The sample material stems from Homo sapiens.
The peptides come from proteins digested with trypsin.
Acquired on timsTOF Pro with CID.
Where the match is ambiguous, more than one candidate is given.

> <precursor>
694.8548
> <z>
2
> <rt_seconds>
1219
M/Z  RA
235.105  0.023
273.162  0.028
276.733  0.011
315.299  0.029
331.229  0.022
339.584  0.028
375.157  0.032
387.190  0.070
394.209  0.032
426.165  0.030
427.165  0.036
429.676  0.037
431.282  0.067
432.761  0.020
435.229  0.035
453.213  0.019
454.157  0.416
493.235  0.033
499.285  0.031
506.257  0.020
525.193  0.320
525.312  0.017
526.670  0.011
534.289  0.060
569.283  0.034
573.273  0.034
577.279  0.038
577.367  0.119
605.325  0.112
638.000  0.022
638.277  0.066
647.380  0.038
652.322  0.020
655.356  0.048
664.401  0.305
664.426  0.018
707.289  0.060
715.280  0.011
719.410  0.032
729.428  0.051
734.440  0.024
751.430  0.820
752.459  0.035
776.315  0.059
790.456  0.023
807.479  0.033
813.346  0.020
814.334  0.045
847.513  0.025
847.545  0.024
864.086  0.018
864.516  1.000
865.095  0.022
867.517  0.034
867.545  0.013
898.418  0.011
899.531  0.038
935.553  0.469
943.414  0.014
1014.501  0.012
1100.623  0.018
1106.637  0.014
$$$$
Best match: none found